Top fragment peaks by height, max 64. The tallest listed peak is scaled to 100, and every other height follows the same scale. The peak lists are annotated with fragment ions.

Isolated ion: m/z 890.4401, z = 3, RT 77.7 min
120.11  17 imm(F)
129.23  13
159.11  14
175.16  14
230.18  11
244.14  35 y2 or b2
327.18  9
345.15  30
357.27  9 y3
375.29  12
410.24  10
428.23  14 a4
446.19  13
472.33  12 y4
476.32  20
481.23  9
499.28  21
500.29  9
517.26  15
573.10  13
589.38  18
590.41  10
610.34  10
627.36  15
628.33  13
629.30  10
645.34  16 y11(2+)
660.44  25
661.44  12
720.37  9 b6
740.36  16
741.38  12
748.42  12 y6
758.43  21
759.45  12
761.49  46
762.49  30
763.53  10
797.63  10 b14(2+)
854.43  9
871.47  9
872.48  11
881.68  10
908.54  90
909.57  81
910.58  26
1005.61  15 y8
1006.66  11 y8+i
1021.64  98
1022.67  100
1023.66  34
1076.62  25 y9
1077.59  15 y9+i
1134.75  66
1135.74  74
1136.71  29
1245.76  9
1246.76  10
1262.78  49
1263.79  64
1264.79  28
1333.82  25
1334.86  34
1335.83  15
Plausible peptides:
#1 KDDPYTNLNTAFNVAEQYLDIPK - fairly confident
Modifications: none
Calculated mass: 2668.3021 Da
Error: -1.3 ppm
Cleavages seen: 7 of 22
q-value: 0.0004
Protein match: Uncharacterized protein (A0A913WUE9)
Measured neutral mass: 2668.298 Da
Order not shown by the fragments: K1-T6, N7-F12, N13-V14, E16-Q17, Y18-L19, I21-K23

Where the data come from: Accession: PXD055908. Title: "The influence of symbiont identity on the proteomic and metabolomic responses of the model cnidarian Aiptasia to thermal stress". Sample from Exaiptasia diaphana. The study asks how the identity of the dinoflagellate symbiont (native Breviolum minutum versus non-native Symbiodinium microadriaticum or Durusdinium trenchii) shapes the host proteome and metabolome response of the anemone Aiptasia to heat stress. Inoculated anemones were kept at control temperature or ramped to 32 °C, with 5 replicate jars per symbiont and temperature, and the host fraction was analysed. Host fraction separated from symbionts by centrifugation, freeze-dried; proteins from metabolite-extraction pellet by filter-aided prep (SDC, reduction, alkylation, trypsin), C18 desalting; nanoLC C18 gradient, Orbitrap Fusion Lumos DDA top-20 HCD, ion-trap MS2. Conditions of this sample: material: host tissue fraction (symbionts removed). The digestion used trypsin. Fragmentation by HCD; spectra measured on Orbitrap Fusion Lumos. Low-resolution MS/MS; allow 0.5 m/z on fragment masses.